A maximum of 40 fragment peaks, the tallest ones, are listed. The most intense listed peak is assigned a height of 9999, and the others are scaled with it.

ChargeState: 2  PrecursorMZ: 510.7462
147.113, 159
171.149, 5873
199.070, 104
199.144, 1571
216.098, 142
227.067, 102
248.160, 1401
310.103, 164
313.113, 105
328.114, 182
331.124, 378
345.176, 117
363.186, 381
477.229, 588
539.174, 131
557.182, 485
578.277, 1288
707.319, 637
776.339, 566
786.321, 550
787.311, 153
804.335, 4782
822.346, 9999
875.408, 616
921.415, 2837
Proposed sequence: VVS(+27.99)ETNDTK (prob. 90%)
Mods: formylation on S3
Formula: C41H69N11O19
Theoretical neutral mass: 1019.4771 Da
Matched intensity: 91%
Cleavages seen: 8 of 8
From protein: Keratin, type I cytoskeletal 18 (KRT18, P05783)
Protein's organism: Homo sapiens
Residues the ladder does not order: none
Peak identities: 147.113: y_1, 171.149: a_2, 199.144: b_2, 216.098: internal TN, 248.160: y_2, 313.113: internal TND-H2O, 331.124: internal TND, 345.176: y_3-H2O, 363.186: y_3, 477.229: y_4, 578.277: y_5, 707.319: y_6, 804.335: y_7-H2O, 822.346: y_7, 921.415: y_8

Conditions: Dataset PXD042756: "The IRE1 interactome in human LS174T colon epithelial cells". The sample derives from Homo sapiens. Experimental condition: strain: LS174T; material: colon epithelial cell line. The proteins were cleaved with trypsin. Instrument = Q Exactive. Processing: isotope clusters collapsed and converted to charge 1; other peaks left as measured.